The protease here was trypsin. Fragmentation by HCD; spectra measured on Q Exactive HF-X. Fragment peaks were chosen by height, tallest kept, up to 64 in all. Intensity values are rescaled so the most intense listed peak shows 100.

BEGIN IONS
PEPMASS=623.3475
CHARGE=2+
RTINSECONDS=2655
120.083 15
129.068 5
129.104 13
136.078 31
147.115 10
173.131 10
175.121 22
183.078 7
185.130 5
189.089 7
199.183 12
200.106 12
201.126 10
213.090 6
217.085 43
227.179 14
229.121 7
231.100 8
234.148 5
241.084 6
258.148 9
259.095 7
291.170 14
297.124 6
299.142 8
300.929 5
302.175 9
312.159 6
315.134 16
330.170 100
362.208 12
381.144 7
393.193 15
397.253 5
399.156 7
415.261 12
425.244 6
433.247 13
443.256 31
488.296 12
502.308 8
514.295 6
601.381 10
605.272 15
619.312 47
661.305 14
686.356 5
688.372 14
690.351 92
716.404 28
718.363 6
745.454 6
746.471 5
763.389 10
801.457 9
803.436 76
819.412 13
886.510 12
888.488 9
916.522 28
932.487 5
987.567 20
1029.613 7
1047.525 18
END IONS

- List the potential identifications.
  #1 TDLLIAGEAAGSK [99%]

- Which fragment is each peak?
  b3 (330.170); y8 (690.351); y9 (803.436); y7 (619.312); b2 (217.085); b4 (443.256); y10 (916.522); y3 (291.170); int LL (227.179); y5 (433.247); y1-H2O (129.104); a4 (415.261); y4 (362.208); int AAG (200.106); int LL-CO (199.183); y1 (147.115); int DL-CO (201.126); a3 (302.175); a2 (189.089); int DL (229.121); y11 (1029.613); b3-H2O (312.159); b4-H2O (425.244); y2 (234.148); int IA (185.130); int AG (129.068)

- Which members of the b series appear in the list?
  b2, b3 and b4.

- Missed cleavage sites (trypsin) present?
  It has none.